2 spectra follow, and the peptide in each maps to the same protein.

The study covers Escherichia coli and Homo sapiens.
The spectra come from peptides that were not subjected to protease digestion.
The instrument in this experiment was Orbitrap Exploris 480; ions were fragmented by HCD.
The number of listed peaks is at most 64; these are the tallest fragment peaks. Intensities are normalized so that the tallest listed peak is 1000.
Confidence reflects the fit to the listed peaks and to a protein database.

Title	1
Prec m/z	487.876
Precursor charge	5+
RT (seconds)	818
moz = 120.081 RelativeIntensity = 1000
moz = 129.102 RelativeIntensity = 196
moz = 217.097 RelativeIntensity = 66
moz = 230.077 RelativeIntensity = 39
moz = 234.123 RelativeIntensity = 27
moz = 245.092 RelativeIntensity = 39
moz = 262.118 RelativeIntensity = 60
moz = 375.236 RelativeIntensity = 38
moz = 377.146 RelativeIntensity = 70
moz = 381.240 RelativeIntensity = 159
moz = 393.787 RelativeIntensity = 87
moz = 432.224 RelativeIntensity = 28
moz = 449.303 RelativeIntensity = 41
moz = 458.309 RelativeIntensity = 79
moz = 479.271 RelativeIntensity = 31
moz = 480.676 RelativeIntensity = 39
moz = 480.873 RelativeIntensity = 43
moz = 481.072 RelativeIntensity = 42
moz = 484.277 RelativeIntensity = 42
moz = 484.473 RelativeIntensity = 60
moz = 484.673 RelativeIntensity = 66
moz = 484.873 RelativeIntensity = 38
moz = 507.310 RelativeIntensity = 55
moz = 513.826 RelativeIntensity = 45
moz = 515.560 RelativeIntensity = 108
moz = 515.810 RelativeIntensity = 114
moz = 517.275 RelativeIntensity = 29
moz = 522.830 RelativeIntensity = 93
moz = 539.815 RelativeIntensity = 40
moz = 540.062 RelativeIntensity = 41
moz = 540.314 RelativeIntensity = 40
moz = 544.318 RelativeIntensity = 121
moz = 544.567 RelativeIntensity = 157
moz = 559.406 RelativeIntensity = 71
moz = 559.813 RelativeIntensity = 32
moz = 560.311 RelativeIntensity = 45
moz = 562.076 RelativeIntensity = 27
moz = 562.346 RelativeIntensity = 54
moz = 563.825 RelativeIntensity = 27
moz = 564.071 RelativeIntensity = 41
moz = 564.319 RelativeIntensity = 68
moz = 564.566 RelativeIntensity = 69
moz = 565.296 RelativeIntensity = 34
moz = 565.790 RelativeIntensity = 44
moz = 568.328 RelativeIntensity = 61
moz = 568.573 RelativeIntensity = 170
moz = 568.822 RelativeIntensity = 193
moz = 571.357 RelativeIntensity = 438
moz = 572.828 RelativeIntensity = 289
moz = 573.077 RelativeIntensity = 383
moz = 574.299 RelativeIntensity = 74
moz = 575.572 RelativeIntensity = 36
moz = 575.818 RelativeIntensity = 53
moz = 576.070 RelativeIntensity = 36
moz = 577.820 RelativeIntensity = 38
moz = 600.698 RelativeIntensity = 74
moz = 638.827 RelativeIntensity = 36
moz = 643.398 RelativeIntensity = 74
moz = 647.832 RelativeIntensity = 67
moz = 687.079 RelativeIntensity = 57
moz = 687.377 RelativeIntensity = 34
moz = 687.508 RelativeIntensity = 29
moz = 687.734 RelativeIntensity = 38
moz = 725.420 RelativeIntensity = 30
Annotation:
ion	m/z
y4	559.406
y6(2+) +VK	393.787
y7(2+) +E	458.309
y8(2+) +E	522.830
y9(2+) +P	571.357
y9(3+)	381.240
y15(3+)	600.698
y16(3+) +K	643.398
y17(3+) +M	687.079
y18(3+) +D	725.420
b2 +FN	262.118
b3 +D	377.146
b11(2+)	647.832
b11(3+)	432.224
y1-H2O	129.102
y7-H2O(2+)	449.303
y8-H2O(2+)	513.826
y9-H2O(2+)	562.346
b2-NH3	245.092
b11-H2O(2+)	638.827
a2	234.123
parent-H2O(5+)	484.277
parent-NH3(5+)	484.473
internal ND	230.077
imm F	120.081
parent-NH3(5+)+i	484.673
parent-NH3(5+)+2i	484.873
Suggested sequence: FNDMKVRKSSTPEEVKKRKK
Confidence in the match: firm

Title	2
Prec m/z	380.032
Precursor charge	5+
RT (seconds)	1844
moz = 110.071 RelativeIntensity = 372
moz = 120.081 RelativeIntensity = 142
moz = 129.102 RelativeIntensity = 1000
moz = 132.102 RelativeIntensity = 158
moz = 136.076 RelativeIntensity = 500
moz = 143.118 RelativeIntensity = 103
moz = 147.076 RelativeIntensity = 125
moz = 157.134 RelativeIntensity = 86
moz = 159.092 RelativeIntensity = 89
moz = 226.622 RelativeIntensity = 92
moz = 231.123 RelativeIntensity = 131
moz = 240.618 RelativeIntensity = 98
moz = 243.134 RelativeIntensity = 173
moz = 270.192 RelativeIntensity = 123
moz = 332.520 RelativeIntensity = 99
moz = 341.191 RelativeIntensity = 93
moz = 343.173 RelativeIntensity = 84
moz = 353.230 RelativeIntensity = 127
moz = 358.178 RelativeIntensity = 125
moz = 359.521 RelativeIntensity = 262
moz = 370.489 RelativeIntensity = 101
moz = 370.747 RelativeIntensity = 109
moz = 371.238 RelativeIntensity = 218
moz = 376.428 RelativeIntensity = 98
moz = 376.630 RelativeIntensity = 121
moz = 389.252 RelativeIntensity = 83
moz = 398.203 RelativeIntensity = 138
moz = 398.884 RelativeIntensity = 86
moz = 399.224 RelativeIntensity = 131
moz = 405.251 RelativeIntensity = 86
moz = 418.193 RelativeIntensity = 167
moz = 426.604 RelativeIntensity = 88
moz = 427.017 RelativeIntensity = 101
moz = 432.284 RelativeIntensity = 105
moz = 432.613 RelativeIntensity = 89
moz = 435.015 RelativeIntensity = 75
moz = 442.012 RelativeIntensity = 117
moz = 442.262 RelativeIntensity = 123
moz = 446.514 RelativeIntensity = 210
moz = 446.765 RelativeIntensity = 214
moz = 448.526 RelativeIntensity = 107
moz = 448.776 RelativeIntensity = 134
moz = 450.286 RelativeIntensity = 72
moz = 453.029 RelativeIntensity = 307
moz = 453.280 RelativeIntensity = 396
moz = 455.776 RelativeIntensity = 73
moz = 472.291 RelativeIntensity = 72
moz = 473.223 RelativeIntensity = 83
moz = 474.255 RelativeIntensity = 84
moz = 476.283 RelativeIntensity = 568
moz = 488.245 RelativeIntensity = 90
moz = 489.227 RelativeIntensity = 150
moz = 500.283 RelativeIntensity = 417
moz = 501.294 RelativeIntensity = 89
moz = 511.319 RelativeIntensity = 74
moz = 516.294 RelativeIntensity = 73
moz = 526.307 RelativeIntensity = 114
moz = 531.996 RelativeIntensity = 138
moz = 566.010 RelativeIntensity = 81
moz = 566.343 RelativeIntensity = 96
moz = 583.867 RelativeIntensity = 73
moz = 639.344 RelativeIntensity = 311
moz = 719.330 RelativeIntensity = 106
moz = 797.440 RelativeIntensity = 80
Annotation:
ion	m/z
y1 +L	132.102
y3 +HE	398.203
y4 +K	526.307
y7 +TGI	797.440
y7(2+)	399.224
y8(2+) +L	455.776
y10(2+) +KK	583.867
y11(3+) +K	432.284
y14(3+) +DAI	531.996
b4	418.193
b5 +A	489.227
y2-H2O	243.134
y8-H2O(2+)	446.765
a2	147.076
parent-H2O(5+)	376.428
parent-NH3(5+)	376.630
imm H	110.071
Suggested sequence: SSKDAIKKKLTGIKHEL
Confidence in the match: firm

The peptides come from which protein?
Cofilin-1 (CFL1, P23528, Homo sapiens).

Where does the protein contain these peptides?
FNDMKVRKSSTPEEVKKRKK (15-34), SSKDAIKKKLTGIKHEL (119-135).

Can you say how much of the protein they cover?
Residue count: 37 covered of 166 total (22%).